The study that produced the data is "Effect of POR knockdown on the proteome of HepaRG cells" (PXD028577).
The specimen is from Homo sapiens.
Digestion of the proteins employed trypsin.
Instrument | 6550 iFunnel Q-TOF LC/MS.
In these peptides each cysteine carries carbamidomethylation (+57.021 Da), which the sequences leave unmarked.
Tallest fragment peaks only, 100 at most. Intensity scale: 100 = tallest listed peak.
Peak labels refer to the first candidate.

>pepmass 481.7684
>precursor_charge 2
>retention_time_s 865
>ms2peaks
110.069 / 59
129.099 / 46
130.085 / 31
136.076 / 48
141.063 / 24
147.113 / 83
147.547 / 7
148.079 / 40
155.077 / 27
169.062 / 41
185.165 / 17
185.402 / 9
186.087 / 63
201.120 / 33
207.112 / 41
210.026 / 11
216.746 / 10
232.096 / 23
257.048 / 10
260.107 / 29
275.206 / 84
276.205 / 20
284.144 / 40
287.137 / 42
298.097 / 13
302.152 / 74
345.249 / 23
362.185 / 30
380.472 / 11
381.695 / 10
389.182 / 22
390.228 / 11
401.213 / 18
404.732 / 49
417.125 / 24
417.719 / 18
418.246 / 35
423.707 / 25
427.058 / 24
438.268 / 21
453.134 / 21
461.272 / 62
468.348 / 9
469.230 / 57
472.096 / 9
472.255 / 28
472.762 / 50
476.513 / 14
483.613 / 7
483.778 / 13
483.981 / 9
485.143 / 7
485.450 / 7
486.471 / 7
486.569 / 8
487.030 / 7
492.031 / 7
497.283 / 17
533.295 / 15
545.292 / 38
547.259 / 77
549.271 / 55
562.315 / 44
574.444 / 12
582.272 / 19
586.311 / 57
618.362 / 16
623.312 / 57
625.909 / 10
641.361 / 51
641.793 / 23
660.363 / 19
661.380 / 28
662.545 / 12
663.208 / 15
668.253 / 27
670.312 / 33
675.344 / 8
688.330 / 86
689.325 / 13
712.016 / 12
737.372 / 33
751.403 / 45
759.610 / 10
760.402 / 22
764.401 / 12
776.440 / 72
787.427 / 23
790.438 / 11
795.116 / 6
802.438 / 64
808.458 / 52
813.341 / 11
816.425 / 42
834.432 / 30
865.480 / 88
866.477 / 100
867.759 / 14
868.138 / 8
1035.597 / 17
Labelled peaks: {"147.113": "y1", "275.206": "y2", "461.272": "y4", "661.380": "y6", "808.458": "y7", "404.732": "y7^2", "865.480": "y8", "302.152": "b3", "389.182": "b4", "688.330": "b7", "816.425": "b8", "130.085": "y1-NH3", "790.438": "y7-H2O", "670.312": "b7-H2O", "472.762": "precursor-H2O^2"}
Suggested sequence: PGFSIADKK
Estimated confidence: confident
Precursor error: -1.1 ppm; Bonds covered: 7 of 8; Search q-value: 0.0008; Protein: Large ribosomal subunit protein uL5 (RPL11, P62913); Protein positions: 137-145; Species: Homo sapiens; Neutral mass: 961.522 Da; Order not fixed by the main ion series: A6-D7